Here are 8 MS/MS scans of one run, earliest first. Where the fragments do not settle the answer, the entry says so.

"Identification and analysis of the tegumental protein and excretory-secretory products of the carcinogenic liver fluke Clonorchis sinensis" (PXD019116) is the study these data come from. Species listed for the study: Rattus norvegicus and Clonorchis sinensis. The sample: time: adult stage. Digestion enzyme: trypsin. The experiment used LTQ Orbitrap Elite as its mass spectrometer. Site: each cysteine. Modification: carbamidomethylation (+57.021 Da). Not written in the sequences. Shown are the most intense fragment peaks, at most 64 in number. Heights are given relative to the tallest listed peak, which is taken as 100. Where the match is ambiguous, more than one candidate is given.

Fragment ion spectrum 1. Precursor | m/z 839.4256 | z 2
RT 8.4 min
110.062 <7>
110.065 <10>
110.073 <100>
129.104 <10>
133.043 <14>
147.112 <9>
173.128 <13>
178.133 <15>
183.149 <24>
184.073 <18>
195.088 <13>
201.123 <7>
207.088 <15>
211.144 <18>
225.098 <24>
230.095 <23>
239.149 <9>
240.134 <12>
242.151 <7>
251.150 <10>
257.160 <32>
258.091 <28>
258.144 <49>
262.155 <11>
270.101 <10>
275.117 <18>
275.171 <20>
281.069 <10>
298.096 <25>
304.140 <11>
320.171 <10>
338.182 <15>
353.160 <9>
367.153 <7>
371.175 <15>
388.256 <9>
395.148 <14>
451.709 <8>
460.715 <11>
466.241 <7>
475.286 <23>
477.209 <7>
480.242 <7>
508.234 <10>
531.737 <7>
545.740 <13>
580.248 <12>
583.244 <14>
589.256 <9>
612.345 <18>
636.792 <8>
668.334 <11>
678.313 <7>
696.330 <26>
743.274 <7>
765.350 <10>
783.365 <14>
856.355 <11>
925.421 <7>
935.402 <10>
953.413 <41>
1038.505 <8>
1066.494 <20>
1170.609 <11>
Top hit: LPCHGGTTELHSIQK (0.99)
Interpreted peaks:
* 110.07 = immonium H
* 258.14 = y_2-NH3
* 953.41 = b_9
* 257.16 = y_2-H2O
* 258.09 = int. PC
* 298.10 = int. CH
* 183.15 = a_2
* 225.10 = int. HS
* 475.29 = y_4
* 230.10 = int. PC-CO
* 275.17 = y_2
* 1066.49 = b_10
* 612.35 = y_5
* 211.14 = b_2
* 371.18 = b_3
* 338.18 = int. LHS
* 207.09 = int. HS-H2O
* 133.04 = immonium C(cam)
* 395.15 = int. PCH
* 173.13 = int. SI-CO
* 195.09 = int. HG
* 1170.61 = y_11
* 320.17 = int. LHS-H2O
* 270.10 = int. CH-CO
* 935.40 = b_9-H2O
* 508.23 = b_4
* 251.15 = int. LH
* 147.11 = y_1
* 353.16 = b_3-H2O
* 388.26 = y_3
* 636.79 = b_12-H2O++
* 1038.51 = a_10
* 466.24 = int. HSIQ
* 480.24 = a_4
* 201.12 = int. SI
* 242.15 = int. IQ
* 477.21 = b_9++
* 925.42 = a_9

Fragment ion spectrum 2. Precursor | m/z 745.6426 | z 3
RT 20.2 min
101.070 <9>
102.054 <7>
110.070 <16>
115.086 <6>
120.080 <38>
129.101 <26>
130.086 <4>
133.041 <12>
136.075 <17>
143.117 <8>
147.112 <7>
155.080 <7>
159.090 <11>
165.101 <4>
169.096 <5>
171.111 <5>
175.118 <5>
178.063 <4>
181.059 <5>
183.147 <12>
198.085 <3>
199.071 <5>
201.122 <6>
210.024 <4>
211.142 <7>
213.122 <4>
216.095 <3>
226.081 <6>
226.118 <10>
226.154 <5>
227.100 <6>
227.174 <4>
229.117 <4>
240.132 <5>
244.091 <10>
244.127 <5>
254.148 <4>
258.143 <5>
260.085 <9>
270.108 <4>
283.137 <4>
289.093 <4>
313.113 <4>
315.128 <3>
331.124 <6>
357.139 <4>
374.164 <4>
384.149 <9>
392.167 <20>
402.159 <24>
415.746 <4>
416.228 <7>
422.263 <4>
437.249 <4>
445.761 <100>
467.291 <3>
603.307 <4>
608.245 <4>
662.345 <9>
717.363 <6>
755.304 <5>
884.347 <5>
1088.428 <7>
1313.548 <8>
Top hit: QDFCQDKPQGFEFTDGCR (0.90)
Interpreted peaks:
* 120.08 = immonium F
* 392.17 = y_3
* 133.04 = immonium C(cam)
* 244.09 = b_2
* 101.07 = a_1
* 1313.55 = y_11
* 1088.43 = y_9
* 102.05 = immonium E
* 226.08 = b_2-H2O
* 755.30 = y_6
* 175.12 = y_1
* 884.35 = y_7
* 283.14 = int. PQG
* 608.25 = y_5
* 216.10 = a_2

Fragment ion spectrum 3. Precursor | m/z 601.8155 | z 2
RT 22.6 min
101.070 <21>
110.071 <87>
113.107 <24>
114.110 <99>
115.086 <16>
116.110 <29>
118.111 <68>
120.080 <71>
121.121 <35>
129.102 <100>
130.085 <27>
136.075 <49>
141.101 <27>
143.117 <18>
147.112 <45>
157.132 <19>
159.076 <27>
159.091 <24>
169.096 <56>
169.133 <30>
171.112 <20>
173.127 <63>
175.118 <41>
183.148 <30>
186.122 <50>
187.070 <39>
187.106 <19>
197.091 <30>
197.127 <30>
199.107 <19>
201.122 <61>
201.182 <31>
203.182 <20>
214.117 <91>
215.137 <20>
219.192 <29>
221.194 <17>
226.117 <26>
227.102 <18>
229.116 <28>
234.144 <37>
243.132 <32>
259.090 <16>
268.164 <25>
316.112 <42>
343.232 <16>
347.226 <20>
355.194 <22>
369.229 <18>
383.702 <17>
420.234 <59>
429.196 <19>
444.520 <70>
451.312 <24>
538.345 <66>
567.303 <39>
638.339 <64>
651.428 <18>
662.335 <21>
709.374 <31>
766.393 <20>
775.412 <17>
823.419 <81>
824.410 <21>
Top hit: VNVDIGEELSK (0.90)
Interpreted peaks:
* 129.10 = y_1-H2O
* 214.12 = b_2
* 186.12 = a_2
* 147.11 = y_1
* 234.14 = y_2
* 197.09 = b_2-NH3
* 130.09 = y_1-NH3
* 662.34 = y_6
* 347.23 = y_3
* 775.41 = y_7

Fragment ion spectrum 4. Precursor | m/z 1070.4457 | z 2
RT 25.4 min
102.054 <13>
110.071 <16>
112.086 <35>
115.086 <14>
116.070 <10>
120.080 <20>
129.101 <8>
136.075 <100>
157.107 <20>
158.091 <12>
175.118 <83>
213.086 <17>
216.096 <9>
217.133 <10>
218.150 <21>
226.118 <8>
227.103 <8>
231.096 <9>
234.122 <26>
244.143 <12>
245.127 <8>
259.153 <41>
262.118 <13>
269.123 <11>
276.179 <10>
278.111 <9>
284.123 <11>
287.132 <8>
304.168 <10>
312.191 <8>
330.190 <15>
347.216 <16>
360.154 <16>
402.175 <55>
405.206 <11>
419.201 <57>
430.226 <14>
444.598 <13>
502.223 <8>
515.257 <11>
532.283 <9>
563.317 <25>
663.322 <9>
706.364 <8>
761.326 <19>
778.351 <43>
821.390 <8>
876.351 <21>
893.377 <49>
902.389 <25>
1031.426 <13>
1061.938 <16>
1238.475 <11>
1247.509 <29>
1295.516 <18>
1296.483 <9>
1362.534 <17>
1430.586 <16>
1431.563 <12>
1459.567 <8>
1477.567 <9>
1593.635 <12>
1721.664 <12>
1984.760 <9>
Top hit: RFDLMDDSEEGYYNTER (0.99)
Interpreted peaks:
* 136.08 = immonium Y
* 175.12 = y_1
* 419.20 = b_3
* 402.18 = b_3-NH3
* 893.38 = b_7
* 778.35 = b_6
* 112.09 = immonium R-NH3
* 1247.51 = y_10
* 902.39 = y_7
* 876.35 = b_7-NH3
* 120.08 = immonium F
* 157.11 = y_1-H2O
* 761.33 = b_6-NH3
* 1295.52 = b_11
* 1362.53 = y_11
* 213.09 = int. TE-H2O
* 1061.94 = p-NH3++
* 360.15 = int. DLM
* 102.05 = immonium E
* 1031.43 = y_8
* 1721.66 = y_14
* 158.09 = y_1-NH3
* 405.21 = y_3
* 515.26 = b_4-NH3
* 1238.48 = b_10
* 276.18 = a_2
* 1477.57 = y_12
* 663.32 = b_5
* 278.11 = int. YN
* 231.10 = int. TE
* 216.10 = int. NT
* 532.28 = b_4
* 287.13 = y_2-NH3
* 502.22 = y_4-NH3
* 1459.57 = y_12-H2O

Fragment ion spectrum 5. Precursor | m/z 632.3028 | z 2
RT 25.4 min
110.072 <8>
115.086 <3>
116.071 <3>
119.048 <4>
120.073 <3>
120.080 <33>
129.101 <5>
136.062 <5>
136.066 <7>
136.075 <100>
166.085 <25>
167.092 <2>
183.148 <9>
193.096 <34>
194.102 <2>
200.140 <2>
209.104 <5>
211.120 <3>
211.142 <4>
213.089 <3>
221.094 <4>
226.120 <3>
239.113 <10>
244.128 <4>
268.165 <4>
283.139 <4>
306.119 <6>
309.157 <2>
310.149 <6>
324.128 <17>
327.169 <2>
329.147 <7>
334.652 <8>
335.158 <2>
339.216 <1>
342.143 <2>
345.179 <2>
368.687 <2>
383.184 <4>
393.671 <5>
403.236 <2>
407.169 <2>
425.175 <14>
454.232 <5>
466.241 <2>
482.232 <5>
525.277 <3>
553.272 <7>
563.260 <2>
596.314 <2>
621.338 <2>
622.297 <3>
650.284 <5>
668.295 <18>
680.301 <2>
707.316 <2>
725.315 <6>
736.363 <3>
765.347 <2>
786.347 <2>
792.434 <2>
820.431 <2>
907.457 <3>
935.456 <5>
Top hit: DKTHADPLGYF (0.99)
Interpreted peaks:
* 136.08 = immonium Y
* 120.08 = immonium F
* 166.09 = y_1
* 668.30 = b_6
* 324.13 = int. HAD
* 425.18 = int. THAD
* 239.11 = int. TH
* 183.15 = int. PL-CO
* 110.07 = immonium H
* 334.65 = b_6++
* 329.15 = y_2
* 553.27 = b_5
* 310.15 = int. THA
* 935.46 = b_9
* 209.10 = int. HA
* 482.23 = b_4
* 650.28 = b_6-H2O
* 268.17 = int. PLG
* 211.14 = int. PL
* 244.13 = b_2
* 525.28 = a_5
* 226.12 = b_2-H2O
* 907.46 = a_9
* 327.17 = b_3-H2O
* 765.35 = b_7
* 345.18 = b_3

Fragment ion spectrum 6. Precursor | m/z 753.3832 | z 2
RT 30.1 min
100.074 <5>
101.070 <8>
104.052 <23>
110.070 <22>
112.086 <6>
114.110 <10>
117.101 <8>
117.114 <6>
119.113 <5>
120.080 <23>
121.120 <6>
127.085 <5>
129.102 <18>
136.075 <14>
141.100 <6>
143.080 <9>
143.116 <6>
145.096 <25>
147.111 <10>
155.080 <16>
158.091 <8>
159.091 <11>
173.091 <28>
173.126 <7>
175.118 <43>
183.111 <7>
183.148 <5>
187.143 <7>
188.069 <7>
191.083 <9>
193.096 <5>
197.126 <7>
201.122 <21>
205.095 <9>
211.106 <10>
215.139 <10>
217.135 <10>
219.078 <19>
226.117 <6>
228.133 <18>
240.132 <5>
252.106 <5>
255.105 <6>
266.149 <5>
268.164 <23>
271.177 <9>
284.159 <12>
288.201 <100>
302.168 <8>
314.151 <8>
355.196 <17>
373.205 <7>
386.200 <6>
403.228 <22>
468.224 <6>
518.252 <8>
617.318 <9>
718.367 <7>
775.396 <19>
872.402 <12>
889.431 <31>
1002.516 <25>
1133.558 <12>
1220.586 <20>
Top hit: ATLSMLNGTVDDLR (0.99)
Interpreted peaks:
* 288.20 = y_2
* 175.12 = y_1
* 889.43 = b_9
* 173.09 = b_2
* 1002.52 = y_9
* 145.10 = a_2
* 268.16 = b_3-H2O
* 104.05 = immonium M
* 403.23 = y_3
* 201.12 = int. LS
* 1220.59 = y_11
* 219.08 = int. SM
* 775.40 = y_7
* 228.13 = int. LN
* 355.20 = b_4-H2O
* 155.08 = b_2-H2O
* 1133.56 = y_10
* 284.16 = int. TLS-H2O
* 215.14 = int. TL
* 271.18 = y_2-NH3
* 617.32 = y_5
* 191.08 = int. SM-CO
* 518.25 = y_4
* 302.17 = int. TLS
* 158.09 = y_1-NH3
* 187.14 = int. TL-CO
* 718.37 = y_6
* 183.11 = int. LS-H2O
* 373.21 = b_4
* 173.13 = int. LS-CO
* 197.13 = int. TL-H2O
* 112.09 = immonium R-NH3
* 386.20 = y_3-NH3

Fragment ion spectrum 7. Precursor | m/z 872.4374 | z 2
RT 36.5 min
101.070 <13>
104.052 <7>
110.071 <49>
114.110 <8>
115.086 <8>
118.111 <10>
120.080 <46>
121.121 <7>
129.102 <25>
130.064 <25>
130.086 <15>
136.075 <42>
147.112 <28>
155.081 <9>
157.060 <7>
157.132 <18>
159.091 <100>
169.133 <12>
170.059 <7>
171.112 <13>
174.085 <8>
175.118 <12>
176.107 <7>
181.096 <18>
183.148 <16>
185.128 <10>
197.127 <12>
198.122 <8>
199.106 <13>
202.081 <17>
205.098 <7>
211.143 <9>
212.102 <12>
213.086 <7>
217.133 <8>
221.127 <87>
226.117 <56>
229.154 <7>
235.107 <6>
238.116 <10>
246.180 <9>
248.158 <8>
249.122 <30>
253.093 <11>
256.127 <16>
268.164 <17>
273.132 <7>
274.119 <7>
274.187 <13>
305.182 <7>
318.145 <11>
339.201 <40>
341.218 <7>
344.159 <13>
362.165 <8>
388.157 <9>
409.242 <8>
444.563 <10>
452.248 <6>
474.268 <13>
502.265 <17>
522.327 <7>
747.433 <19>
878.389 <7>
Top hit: TFSNWPTYPQLYVK (0.90)
Interpreted peaks:
* 159.09 = immonium W
* 221.13 = a_2
* 120.08 = immonium F
* 136.08 = immonium Y
* 339.20 = int. PQL
* 249.12 = b_2
* 147.11 = y_1
* 129.10 = y_1-H2O
* 747.43 = y_6
* 502.27 = int. YPQL
* 130.09 = y_1-NH3
* 101.07 = immonium Q
* 318.15 = b_3-H2O
* 246.18 = y_2
* 388.16 = int. SNW
* 409.24 = y_3
* 522.33 = y_4
* 229.15 = y_2-NH3

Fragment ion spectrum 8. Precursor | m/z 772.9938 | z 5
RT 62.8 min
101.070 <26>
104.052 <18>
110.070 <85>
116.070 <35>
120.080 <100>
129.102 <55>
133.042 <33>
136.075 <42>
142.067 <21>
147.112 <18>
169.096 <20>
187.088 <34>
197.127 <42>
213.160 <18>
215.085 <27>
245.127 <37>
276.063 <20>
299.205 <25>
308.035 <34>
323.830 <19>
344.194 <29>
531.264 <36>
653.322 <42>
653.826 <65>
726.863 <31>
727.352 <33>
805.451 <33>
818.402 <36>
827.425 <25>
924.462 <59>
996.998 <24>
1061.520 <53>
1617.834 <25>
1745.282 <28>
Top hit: RHPTFVADHPFFISLVCDTMVPVFVGHVAKPENP (0.60)
Interpreted peaks:
* 120.08 = immonium F
* 110.07 = immonium H
* 653.83 = b_11++ isotope
* 924.46 = b_8
* 1061.52 = b_9
* 197.13 = int. VP
* 653.32 = b_11++
* 245.13 = int. PF
* 818.40 = b_14-NH3++
* 531.26 = b_9++
* 116.07 = y_1
* 133.04 = immonium C(cam)
* 726.86 = b_12++
* 344.19 = int. PVF
* 299.21 = int. VAK
* 276.06 = int. CD
* 213.16 = int. LV
* 104.05 = immonium M